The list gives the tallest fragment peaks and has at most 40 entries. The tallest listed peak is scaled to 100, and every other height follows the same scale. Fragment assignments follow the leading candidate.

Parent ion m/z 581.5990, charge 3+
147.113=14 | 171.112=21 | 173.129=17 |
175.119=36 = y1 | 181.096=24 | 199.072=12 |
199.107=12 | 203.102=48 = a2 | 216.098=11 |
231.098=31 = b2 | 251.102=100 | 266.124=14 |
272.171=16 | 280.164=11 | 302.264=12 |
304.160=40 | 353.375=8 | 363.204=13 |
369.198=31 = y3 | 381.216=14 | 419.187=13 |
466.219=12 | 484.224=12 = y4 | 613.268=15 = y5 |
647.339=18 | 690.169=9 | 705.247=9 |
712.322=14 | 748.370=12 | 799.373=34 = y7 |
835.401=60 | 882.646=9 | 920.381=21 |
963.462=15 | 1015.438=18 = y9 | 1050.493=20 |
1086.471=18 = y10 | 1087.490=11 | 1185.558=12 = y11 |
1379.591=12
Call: TEEPTVASESVEN[Deamidated]GHR
Chance of being right: 0.99
Intensity explained: 31% | From protein: Nuclear receptor coactivator 6 (NCOA6, Q14686) | Species: Homo sapiens | Measured neutral mass: 1741.775 Da | Order not fixed by the main ion series: T1-E2, E3-T5, S8-E9, S10-V11, G14-H15

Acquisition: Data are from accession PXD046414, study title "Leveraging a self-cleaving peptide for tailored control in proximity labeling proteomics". The analysed material came from Homo sapiens. Sample details: material: cells; extract: streptavidin pull-down of biotinylated proteins. Peptides were generated by digestion with trypsin. Run on Q Exactive HF. Note that fragments of known charge are reported as if singly charged.